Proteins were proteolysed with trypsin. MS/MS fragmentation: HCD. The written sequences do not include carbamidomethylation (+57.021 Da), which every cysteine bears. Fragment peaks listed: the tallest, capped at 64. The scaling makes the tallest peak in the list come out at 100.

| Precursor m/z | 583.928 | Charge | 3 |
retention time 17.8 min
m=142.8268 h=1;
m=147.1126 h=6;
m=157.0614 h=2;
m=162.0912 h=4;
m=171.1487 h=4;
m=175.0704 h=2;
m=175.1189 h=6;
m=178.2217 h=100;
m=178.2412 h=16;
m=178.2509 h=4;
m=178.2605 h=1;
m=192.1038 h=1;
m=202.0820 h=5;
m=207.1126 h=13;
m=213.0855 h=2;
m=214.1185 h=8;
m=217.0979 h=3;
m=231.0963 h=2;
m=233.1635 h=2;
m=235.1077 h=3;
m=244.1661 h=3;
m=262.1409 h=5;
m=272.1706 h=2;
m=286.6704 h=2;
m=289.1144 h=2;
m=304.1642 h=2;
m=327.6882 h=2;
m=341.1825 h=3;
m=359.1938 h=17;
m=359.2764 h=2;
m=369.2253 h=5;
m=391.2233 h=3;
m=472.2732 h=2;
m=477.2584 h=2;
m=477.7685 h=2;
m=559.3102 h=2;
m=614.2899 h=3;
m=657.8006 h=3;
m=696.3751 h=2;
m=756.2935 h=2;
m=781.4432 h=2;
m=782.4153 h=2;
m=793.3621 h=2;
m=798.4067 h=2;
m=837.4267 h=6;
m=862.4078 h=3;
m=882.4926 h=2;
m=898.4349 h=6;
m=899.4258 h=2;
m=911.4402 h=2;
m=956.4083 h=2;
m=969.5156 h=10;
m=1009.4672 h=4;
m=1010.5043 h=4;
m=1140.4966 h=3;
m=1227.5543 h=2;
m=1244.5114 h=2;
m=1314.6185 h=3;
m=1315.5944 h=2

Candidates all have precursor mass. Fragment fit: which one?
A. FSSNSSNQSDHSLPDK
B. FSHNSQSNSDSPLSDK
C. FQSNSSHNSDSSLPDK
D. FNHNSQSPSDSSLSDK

Option A.

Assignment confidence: secure
What each peak is:
mz,ion
147.1126,y(1)
262.1409,y(2)
359.1938,y(3)
472.2732,y(4)
559.3102,y(5)
696.3751,y(6)
898.4349,y(8)
1227.5543,y(11)
614.2899,y(11)^2
657.8006,y(12)^2
235.1077,b(2)
341.1825,y(3)-H2O
1009.4672,y(9)-NH3
217.0979,b(2)-H2O
207.1126,a(2)
289.1144,SSN internal